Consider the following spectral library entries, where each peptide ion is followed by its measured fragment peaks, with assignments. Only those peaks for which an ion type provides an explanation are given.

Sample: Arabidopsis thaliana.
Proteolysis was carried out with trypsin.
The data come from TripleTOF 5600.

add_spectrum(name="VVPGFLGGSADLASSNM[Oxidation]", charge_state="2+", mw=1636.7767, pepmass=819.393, Mz=np.array([1474.7170, 1439.6556, 1358.6943, 1184.6184, 1113.6051, 1000.5089, 638.2836, 613.3801, 454.1528, 437.1266, 367.1283, 280.0975, 166.0526]), y=np.array([33, 37, 22, 100, 48, 44, 33, 26, 48, 55, 68, 26, 44]), ion=["y(16)-CH4SO", "y(15)", "b(15)", "b(13)", "b(12)", "b(11)", "y(6)", "b(6)", "y(4)", "y(4)-NH3", "y(3)", "y(2)", "y(1)"])
Probability: 0.99

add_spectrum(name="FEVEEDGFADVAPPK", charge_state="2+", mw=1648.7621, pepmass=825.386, Mz=np.array([1373.6659, 1238.5305, 1016.4949, 901.4724, 844.4545, 749.2995, 731.2844, 687.3300, 634.2733, 626.3466, 511.3181, 412.2616, 341.2197, 277.1201, 249.1186, 244.1680, 120.0813]), y=np.array([37, 12, 37, 12, 21, 25, 12, 12, 12, 12, 12, 12, 100, 50, 12, 12, 12]), ion=["y(13)", "b(11)", "y(10)", "y(9)", "y(8)", "b(6)", "b(6)-H2O", "y(13)(2+)", "b(5)", "y(6)", "y(5)", "y(4)", "y(3)", "b(2)", "a(2)", "y(2)", "F immonium"])
Probability: 0.99

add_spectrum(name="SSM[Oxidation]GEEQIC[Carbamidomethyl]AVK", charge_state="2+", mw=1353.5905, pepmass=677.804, Mz=np.array([1208.4800, 1091.3933, 1033.4869, 976.4839, 878.3442, 847.4451, 829.4361, 645.8005, 590.7703, 590.3349, 477.2544, 460.2148, 322.1125, 304.0947, 246.1796, 147.1130]), y=np.array([49, 12, 100, 24, 12, 59, 12, 24, 24, 42, 84, 18, 18, 12, 18, 18]), ion=["b(11)", "b(10)-H2O", "y(9)", "y(8)", "b(8)", "y(7)", "y(7)-H2O", "precursor-CH4SO(2+)", "y(10)(2+)", "y(5)", "y(4)", "y(4)-NH3", "b(3)", "b(3)-H2O", "y(2)", "y(1)"])
Probability: 0.99

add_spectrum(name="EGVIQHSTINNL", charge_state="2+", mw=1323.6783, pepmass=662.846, Mz=np.array([1324.6862, 1193.5917, 1176.5636, 1175.5663, 1079.5471, 1061.5317, 1039.5394, 1022.5110, 965.5013, 947.4838, 937.5112, 926.4656, 909.4385, 852.4109, 834.4122, 751.3643, 733.3568, 654.3364, 646.3182, 588.7820, 540.2857, 399.2190, 381.2108, 379.2092, 371.2301, 360.1877, 343.1596, 286.1414, 268.1305, 246.1440, 229.1177, 229.0915, 228.1357, 187.0724, 110.0723]), y=np.array([100, 37, 13, 3, 23, 18, 9, 6, 27, 29, 6, 8, 8, 15, 32, 8, 11, 8, 16, 13, 9, 9, 8, 7, 11, 18, 14, 10, 9, 13, 8, 10, 8, 8, 8]), ion=["precursor", "b(11)", "b(11)-NH3", "b(11)-H2O", "b(10)", "b(10)-H2O", "y(9)", "y(9)-NH3", "b(9)", "b(9)-H2O", "a(9)", "y(8)", "y(8)-NH3", "b(8)", "b(8)-H2O", "b(7)", "b(7)-H2O", "precursor-NH3(2+)", "b(6)-H2O", "b(11)-NH3(2+)", "b(10)(2+)", "b(4)", "b(4)-H2O", "internal-IQH", "a(4)", "y(3)", "y(3)-NH3", "b(3)", "b(3)-H2O", "y(2)", "y(2)-NH3", "internal-NN", "y(2)-H2O", "b(2)", "H immonium"])
Probability: 0.99